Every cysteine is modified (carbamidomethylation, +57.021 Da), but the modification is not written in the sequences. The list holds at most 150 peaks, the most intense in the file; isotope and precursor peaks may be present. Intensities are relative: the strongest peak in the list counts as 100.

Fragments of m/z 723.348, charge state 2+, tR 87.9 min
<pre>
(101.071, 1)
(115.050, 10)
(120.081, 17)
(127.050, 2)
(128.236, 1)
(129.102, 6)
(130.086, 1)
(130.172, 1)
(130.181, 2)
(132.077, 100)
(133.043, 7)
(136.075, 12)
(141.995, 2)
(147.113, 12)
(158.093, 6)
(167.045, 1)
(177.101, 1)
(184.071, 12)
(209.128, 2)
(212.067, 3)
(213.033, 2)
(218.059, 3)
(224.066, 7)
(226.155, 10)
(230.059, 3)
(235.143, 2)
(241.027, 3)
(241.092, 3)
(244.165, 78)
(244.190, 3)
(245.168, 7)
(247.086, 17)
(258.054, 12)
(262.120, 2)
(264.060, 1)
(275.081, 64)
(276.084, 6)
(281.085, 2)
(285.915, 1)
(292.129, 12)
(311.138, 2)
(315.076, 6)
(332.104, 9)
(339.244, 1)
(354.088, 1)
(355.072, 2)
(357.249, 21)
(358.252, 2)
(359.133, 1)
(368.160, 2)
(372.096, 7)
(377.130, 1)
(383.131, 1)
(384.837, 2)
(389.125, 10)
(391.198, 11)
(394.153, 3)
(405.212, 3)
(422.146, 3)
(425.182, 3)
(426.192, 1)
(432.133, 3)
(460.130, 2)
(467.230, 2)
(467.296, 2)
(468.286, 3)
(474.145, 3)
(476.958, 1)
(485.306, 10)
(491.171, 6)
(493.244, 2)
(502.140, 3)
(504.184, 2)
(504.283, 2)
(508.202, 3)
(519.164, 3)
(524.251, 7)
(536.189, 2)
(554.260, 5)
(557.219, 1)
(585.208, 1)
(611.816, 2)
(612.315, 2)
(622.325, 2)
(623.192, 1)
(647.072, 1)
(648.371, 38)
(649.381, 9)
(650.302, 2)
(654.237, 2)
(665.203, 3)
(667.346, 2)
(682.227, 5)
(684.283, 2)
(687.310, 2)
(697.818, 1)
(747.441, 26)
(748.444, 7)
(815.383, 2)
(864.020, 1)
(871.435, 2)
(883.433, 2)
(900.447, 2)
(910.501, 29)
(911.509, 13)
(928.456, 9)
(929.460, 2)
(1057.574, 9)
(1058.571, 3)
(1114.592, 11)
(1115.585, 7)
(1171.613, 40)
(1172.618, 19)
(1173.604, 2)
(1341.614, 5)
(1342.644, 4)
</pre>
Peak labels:
Imm-Q: 101.071
int(GG): 115.050
Imm-F: 120.081
y1-H2O+: 129.102
y1-NH3+: 130.086
Imm-C(cam): 133.043
Imm-Y: 136.075
y1+: 147.113
int(CG): 218.059
y2-H2O+: 226.155
y2+: 244.165
y2+ 13C: 245.168
a2+: 247.086
b2-NH3+: 258.054
int(GGF): 262.120
b2+: 275.081
b2+ 13C: 276.084
int(YQ): 292.129
int(FY): 311.138
b3-NH3+: 315.076
b3+: 332.104
y3+: 357.249
y3+ 13C: 358.252
int(GFY): 368.160
b4-NH3+: 372.096
b4+: 389.125
int(VYQ): 391.198
int(YQL): 405.212
int(CGGF): 422.146
int(GGFY): 425.182
int(GFYV): 467.230
y4-H2O+: 467.296
y4-NH3+: 468.286
y4+: 485.306
int(VYQL): 504.283
b5-NH3+: 519.164
b5+: 536.189
int(YVYQ): 554.260
y5+: 648.371
b6-NH3+: 682.227
y6+: 747.441
y6+ 13C: 748.444
y7+: 910.501
y7+ 13C: 911.509
y8+: 1057.574
y8+ 13C: 1058.571
y9+: 1114.592
y10+: 1171.613
y10+ 13C: 1172.618
Likeliest peptide: NCGGFYVYQLPK
Est. probability: 99%
Other candidates: none
Chemical formula: C67H96N16O18S
Monoisotopic mass: 1444.6809 Da
Explained intensity: 68%
Backbone bonds with an ion: 10 of 11
Order taken from the database: N1-C2

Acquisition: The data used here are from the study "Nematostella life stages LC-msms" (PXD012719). Sample from Nematostella vectensis. Digestion was done with trypsin. Instrument: Q Exactive; fragmentation: HCD.